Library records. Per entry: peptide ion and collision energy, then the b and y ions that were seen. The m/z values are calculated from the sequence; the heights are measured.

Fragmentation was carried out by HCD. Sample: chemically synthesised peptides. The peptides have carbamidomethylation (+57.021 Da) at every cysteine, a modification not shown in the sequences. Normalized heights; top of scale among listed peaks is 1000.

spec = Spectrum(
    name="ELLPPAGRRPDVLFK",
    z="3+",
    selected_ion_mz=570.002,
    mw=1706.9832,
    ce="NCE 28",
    peak_list=[(147.113, 90, "y1"), (243.134, 300, "b2"), (294.181, 40, "y2"), (356.218, 30, "b3"), (506.334, 40, "y4"), (601.836, 40, "b11²⁺"), (628.367, 80, "y11²⁺"), (676.893, 1000, "y12²⁺"), (678.382, 60, "b7"), (707.912, 60, "b13²⁺"), (733.436, 340, "y13²⁺"), (781.446, 120, "b14²⁺"), (789.978, 30, "y14²⁺")]
)

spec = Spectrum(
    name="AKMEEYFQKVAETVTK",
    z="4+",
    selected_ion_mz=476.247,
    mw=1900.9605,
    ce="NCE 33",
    peak_list=[(147.113, 830, "y1"), (200.139, 340, "b2"), (224.642, 90, "y4²⁺"), (248.160, 1000, "y2"), (295.136, 80, "b5²⁺"), (331.180, 130, "b3"), (347.229, 310, "y3"), (374.216, 70, "y7²⁺"), (384.220, 80, "y10³⁺"), (438.263, 160, "y8²⁺"), (448.277, 550, "y4"), (460.222, 210, "b4"), (502.293, 150, "y9²⁺"), (575.827, 640, "y10²⁺"), (577.319, 250, "y5"), (589.265, 590, "b5"), (627.813, 60, "b10²⁺"), (648.356, 710, "y6"), (657.359, 260, "y11²⁺"), (721.880, 30, "y12²⁺"), (747.425, 610, "y7"), (752.328, 270, "b6"), (786.401, 70, "y13²⁺"), (875.520, 420, "y8"), (899.397, 30, "b7"), (1027.455, 80, "b8")]
)

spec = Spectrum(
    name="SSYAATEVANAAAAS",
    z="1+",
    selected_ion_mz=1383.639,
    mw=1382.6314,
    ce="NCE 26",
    peak_list=[(480.209, 70, "b5"), (575.278, 60, "y7"), (581.257, 70, "b6"), (710.299, 200, "b7"), (809.368, 360, "b8"), (880.405, 250, "b9"), (994.448, 190, "b10"), (1065.485, 1000, "b11"), (1136.522, 360, "b12"), (1207.559, 240, "b13"), (1278.596, 150, "b14")]
)

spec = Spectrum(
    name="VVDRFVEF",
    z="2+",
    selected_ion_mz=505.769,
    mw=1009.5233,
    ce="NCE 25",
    peak_list=[(166.086, 870, "y1"), (199.144, 220, "b2"), (295.129, 110, "y2"), (309.174, 20, "b5²⁺"), (358.708, 60, "b6²⁺"), (423.229, 110, "b7²⁺"), (470.272, 40, "b4"), (617.341, 130, "b5"), (697.367, 40, "y5"), (716.409, 680, "b6"), (812.394, 760, "y6"), (845.452, 1000, "b7"), (911.462, 230, "y7")]
)

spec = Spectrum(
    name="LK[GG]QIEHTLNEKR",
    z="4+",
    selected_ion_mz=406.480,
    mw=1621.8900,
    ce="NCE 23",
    peak_list=[(175.119, 100, "y1"), (299.835, 320, "y7³⁺"), (303.214, 160, "y2"), (342.849, 60, "y8³⁺"), (356.229, 160, "b2"), (380.544, 130, "y9³⁺"), (380.719, 450, "y6²⁺"), (423.230, 350, "y10³⁺"), (432.240, 210, "b6²⁺"), (449.249, 1000, "y7²⁺"), (482.764, 90, "b7²⁺"), (484.288, 270, "b3"), (513.770, 540, "y8²⁺"), (546.299, 150, "y4"), (570.312, 330, "y9²⁺"), (596.328, 90, "b9²⁺"), (597.372, 190, "b4"), (634.341, 450, "y10²⁺"), (659.383, 80, "y5"), (760.431, 120, "y6")]
)

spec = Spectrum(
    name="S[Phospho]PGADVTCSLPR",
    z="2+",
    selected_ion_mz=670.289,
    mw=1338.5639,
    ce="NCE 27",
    peak_list=[(175.119, 60, "y1"), (265.058, 110, "b2"), (322.080, 120, "b3"), (385.256, 60, "y3"), (393.117, 60, "b4"), (472.288, 80, "y4"), (508.144, 60, "b5"), (509.753, 30, "y9²⁺"), (538.264, 20, "y10²⁺"), (586.790, 460, "y11²⁺"), (632.318, 250, "y5"), (733.366, 720, "y6"), (832.435, 460, "y7"), (947.461, 700, "y8"), (1018.499, 1000, "y9"), (1075.520, 260, "y10")]
)

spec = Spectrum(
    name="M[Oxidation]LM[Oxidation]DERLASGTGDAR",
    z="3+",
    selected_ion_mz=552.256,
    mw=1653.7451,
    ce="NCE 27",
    peak_list=[(175.119, 20, "y1"), (246.156, 710, "y2"), (260.130, 30, "y5²⁺"), (261.127, 190, "b2"), (288.640, 20, "y6²⁺"), (332.156, 20, "y7²⁺"), (404.670, 70, "b6²⁺"), (408.162, 50, "b3"), (418.204, 90, "y4"), (461.212, 160, "b7²⁺"), (496.731, 160, "b8²⁺"), (502.268, 70, "y10²⁺"), (519.252, 110, "y5"), (523.189, 50, "b4"), (540.247, 70, "b9²⁺"), (566.789, 400, "y11²⁺"), (568.757, 10, "b10²⁺"), (576.274, 180, "y6"), (619.281, 20, "b11²⁺"), (624.302, 420, "y12²⁺"), (663.306, 350, "y7"), (697.820, 1000, "y13²⁺"), (705.305, 50, "b13²⁺"), (734.343, 80, "y8"), (754.362, 240, "y14²⁺"), (808.333, 20, "b6"), (847.427, 20, "y9"), (921.417, 20, "b7"), (992.454, 30, "b8")]
)

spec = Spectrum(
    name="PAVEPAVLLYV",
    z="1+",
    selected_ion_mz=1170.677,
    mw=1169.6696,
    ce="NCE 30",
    peak_list=[(169.097, 330, "b2"), (268.166, 630, "b3"), (397.208, 1000, "b4"), (494.261, 90, "b5"), (565.298, 420, "b6"), (664.366, 480, "b7"), (774.476, 110, "y7"), (777.451, 470, "b8"), (890.535, 220, "b9"), (1053.598, 70, "b10")]
)

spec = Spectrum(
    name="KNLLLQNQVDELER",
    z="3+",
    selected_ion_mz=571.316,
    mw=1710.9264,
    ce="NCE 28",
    peak_list=[(175.119, 60, "y1"), (243.145, 20, "b2"), (291.702, 20, "b5²⁺"), (304.162, 50, "y2"), (331.161, 20, "y5²⁺"), (355.732, 40, "b6²⁺"), (356.229, 90, "b3"), (380.695, 30, "y6²⁺"), (412.753, 120, "b7²⁺"), (417.246, 90, "y3"), (444.725, 10, "y7²⁺"), (469.313, 220, "b4"), (476.782, 200, "b8²⁺"), (501.746, 50, "y8²⁺"), (526.317, 30, "b9²⁺"), (546.288, 150, "y4"), (565.775, 30, "y9²⁺"), (582.397, 340, "b5"), (622.318, 30, "y10²⁺"), (661.315, 1000, "y5"), (710.456, 190, "b6"), (760.384, 510, "y6"), (824.499, 60, "b7"), (888.442, 90, "y7"), (952.557, 120, "b8"), (1002.485, 100, "y8")]
)

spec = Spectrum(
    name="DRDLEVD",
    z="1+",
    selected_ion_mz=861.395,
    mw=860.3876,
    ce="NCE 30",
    peak_list=[(134.045, 30, "y1"), (233.113, 30, "y2"), (272.135, 140, "b2"), (387.162, 280, "b3"), (500.246, 60, "b4"), (629.289, 700, "b5"), (728.357, 540, "b6"), (746.368, 1000, "y6")]
)

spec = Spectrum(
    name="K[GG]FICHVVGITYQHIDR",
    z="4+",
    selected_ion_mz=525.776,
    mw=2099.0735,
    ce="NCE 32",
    peak_list=[(175.119, 430, "y1"), (270.648, 260, "y4²⁺"), (290.146, 200, "y2"), (334.677, 40, "y5²⁺"), (390.214, 80, "b2"), (400.697, 310, "b5²⁺"), (403.230, 420, "y3"), (416.209, 120, "y6²⁺"), (450.231, 140, "b6²⁺"), (466.733, 520, "y7²⁺"), (479.925, 130, "y12³⁺"), (499.766, 170, "b7²⁺"), (503.298, 120, "b3"), (523.275, 180, "y8²⁺"), (528.276, 110, "b8²⁺"), (533.268, 150, "y13³⁺"), (540.289, 1000, "y4"), (551.786, 730, "y9²⁺"), (570.963, 210, "y14³⁺"), (584.818, 70, "b9²⁺"), (601.320, 800, "y10²⁺"), (619.986, 150, "y15³⁺"), (635.342, 80, "b10²⁺"), (650.854, 110, "y11²⁺"), (668.347, 580, "y5"), (719.383, 170, "y12²⁺"), (799.399, 100, "y13²⁺"), (800.387, 250, "b5"), (831.411, 500, "y6"), (932.458, 640, "y7"), (998.524, 70, "b7"), (1045.542, 70, "y8"), (1055.546, 60, "b8"), (1102.564, 270, "y9"), (1168.630, 70, "b9"), (1201.632, 130, "y10")]
)

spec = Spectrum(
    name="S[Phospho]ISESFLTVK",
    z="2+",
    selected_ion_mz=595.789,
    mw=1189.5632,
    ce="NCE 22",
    peak_list=[(147.113, 150, "y1"), (246.181, 70, "y2"), (281.090, 290, "b2"), (347.229, 160, "y3"), (368.122, 100, "b3"), (460.313, 70, "y4"), (607.381, 90, "y5"), (694.413, 360, "y6"), (823.456, 260, "y7"), (910.488, 1000, "y8")]
)

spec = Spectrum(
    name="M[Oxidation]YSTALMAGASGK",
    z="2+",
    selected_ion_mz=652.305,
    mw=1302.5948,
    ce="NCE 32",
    peak_list=[(147.113, 200, "y1"), (204.134, 150, "y2"), (291.166, 390, "y3"), (311.106, 740, "b2"), (362.203, 280, "y4"), (398.138, 230, "b3"), (419.225, 490, "y5"), (490.262, 680, "y6"), (570.223, 40, "b5"), (621.302, 560, "y7"), (683.307, 40, "b6"), (734.387, 500, "y8"), (805.424, 430, "y9"), (906.471, 580, "y10"), (993.503, 1000, "y11"), (1156.567, 140, "y12")]
)

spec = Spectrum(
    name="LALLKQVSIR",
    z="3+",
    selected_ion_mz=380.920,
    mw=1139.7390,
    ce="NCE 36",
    peak_list=[(175.119, 260, "y1"), (185.128, 350, "b2"), (288.203, 70, "y2"), (298.213, 40, "b3"), (365.732, 150, "y6²⁺"), (375.235, 310, "y3"), (422.274, 40, "y7²⁺"), (474.303, 470, "y4"), (478.816, 10, "y8²⁺"), (514.335, 20, "y9²⁺"), (602.362, 1000, "y5"), (730.457, 660, "y6"), (843.541, 280, "y7")]
)